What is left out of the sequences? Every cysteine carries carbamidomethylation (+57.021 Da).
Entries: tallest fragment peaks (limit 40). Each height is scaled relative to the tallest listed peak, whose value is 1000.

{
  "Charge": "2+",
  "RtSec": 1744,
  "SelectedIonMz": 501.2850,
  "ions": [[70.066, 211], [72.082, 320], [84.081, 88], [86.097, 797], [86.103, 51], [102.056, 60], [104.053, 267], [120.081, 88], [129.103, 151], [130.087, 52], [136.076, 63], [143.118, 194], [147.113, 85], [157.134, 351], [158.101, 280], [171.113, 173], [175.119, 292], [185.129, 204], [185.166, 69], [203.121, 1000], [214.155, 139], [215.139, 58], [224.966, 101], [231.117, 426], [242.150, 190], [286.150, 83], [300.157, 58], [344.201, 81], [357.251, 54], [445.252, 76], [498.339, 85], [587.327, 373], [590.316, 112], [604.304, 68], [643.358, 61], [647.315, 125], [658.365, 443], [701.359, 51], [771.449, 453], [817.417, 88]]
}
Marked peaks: 72.082 is Imm-V, 86.097 is Imm-L/I, 104.053 is Imm-M, 157.134 is int(LA-CO), 175.119 is y1, 185.129 is int(LA), 203.121 is a2, 231.117 is b2, 242.150 is int(LAG), 286.150 is y2-NH3, 344.201 is b3, 587.327 is y5, 658.365 is y6, 771.449 is y7
What it could be:
#1 MVLAGQVQR (prob. 0.99)
Calculated mass: 1000.5488 Da; Bonds covered: 4 of 8; From protein: Acetylglutamate kinase (argB, A0ABY6I2V5); Location: 103-111; Organism: Streptomyces peucetius; Measured neutral mass: 1000.555 Da

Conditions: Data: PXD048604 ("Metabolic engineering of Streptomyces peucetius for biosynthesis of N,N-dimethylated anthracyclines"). Sample species: Streptomyces peucetius subsp. caesius. The digesting enzyme was trypsin. Fragment spectra were generated by HCD and measured on Q Exactive HF.